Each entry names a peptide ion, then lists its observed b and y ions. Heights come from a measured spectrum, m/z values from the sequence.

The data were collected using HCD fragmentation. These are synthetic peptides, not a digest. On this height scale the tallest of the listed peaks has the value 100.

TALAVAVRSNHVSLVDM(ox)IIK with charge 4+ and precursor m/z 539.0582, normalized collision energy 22
m/z=147.113, abundance=1, assignment=y1
m/z=173.092, abundance=26, assignment=b2
m/z=286.176, abundance=4, assignment=b3
m/z=357.213, abundance=1, assignment=b4
m/z=374.212, abundance=2, assignment=b11+++
m/z=407.235, abundance=6, assignment=b12+++
m/z=436.246, abundance=1, assignment=b13+++
m/z=467.768, abundance=2, assignment=y8++
m/z=517.302, abundance=1, assignment=y9++
m/z=545.306, abundance=1, assignment=b16+++
m/z=560.815, abundance=3, assignment=b11++
m/z=566.650, abundance=1, assignment=y15+++
m/z=594.317, abundance=1, assignment=b17+++
m/z=599.673, abundance=7, assignment=y16+++
m/z=623.352, abundance=24, assignment=y17+++
m/z=635.343, abundance=2, assignment=y5
m/z=653.865, abundance=1, assignment=b13++
m/z=661.047, abundance=100, assignment=y18+++
m/z=684.726, abundance=13, assignment=y19+++
m/z=710.407, abundance=1, assignment=b14++
m/z=734.412, abundance=2, assignment=y6
m/z=847.496, abundance=1, assignment=y7
m/z=849.472, abundance=1, assignment=y15++
m/z=899.006, abundance=1, assignment=y16++
m/z=934.525, abundance=6, assignment=y17++
m/z=934.528, abundance=6, assignment=y8

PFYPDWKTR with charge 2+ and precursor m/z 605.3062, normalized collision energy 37
m/z=175.119, abundance=28, assignment=y1
m/z=245.128, abundance=78, assignment=b2
m/z=276.167, abundance=5, assignment=y2
m/z=295.674, abundance=1, assignment=y4++
m/z=353.188, abundance=1, assignment=y5++
m/z=401.714, abundance=17, assignment=y6++
m/z=404.262, abundance=6, assignment=y3
m/z=408.192, abundance=6, assignment=b3
m/z=483.246, abundance=4, assignment=y7++
m/z=590.341, abundance=79, assignment=y4
m/z=705.368, abundance=14, assignment=y5
m/z=802.421, abundance=100, assignment=y6
m/z=965.484, abundance=41, assignment=y7
m/z=1112.552, abundance=23, assignment=y8

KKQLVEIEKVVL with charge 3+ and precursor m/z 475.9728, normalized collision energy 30
m/z=129.102, abundance=100, assignment=b2++
m/z=132.102, abundance=81, assignment=y1
m/z=231.170, abundance=29, assignment=y2
m/z=249.674, abundance=5, assignment=b4++
m/z=257.197, abundance=10, assignment=b2
m/z=299.208, abundance=20, assignment=b5++
m/z=350.734, abundance=9, assignment=y6++
m/z=363.729, abundance=16, assignment=b6++
m/z=385.256, abundance=9, assignment=b3
m/z=415.255, abundance=100, assignment=y7++
m/z=420.271, abundance=10, assignment=b7++
m/z=458.334, abundance=23, assignment=y4
m/z=484.792, abundance=5, assignment=b8++
m/z=498.340, abundance=30, assignment=b4
m/z=548.840, abundance=33, assignment=b9++
m/z=587.376, abundance=48, assignment=y5
m/z=597.408, abundance=24, assignment=b5
m/z=598.374, abundance=72, assignment=b10++
m/z=647.908, abundance=31, assignment=b11++
m/z=700.460, abundance=26, assignment=y6
m/z=726.451, abundance=22, assignment=b6
m/z=829.503, abundance=25, assignment=y7
m/z=839.535, abundance=8, assignment=b7
m/z=968.578, abundance=13, assignment=b8

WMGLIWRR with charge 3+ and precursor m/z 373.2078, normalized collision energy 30
m/z=175.119, abundance=26, assignment=y1
m/z=259.153, abundance=4, assignment=y3++
m/z=315.695, abundance=8, assignment=y4++
m/z=331.220, abundance=2, assignment=y2
m/z=372.237, abundance=6, assignment=y5++
m/z=400.748, abundance=48, assignment=y6++
m/z=466.268, abundance=100, assignment=y7++
m/z=517.299, abundance=6, assignment=y3
m/z=630.383, abundance=2, assignment=y4
m/z=743.468, abundance=1, assignment=y5
m/z=800.489, abundance=2, assignment=y6

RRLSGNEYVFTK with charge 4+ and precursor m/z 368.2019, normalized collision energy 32
m/z=147.113, abundance=32, assignment=y1
m/z=157.108, abundance=2, assignment=b2++
m/z=248.160, abundance=33, assignment=y2
m/z=257.166, abundance=3, assignment=b4++
m/z=285.677, abundance=5, assignment=b5++
m/z=342.699, abundance=61, assignment=b6++
m/z=395.229, abundance=35, assignment=y3
m/z=407.220, abundance=100, assignment=b7++
m/z=408.216, abundance=10, assignment=b10+++
m/z=488.752, abundance=10, assignment=b8++
m/z=494.297, abundance=12, assignment=y4
m/z=684.390, abundance=4, assignment=b6
m/z=813.433, abundance=3, assignment=b7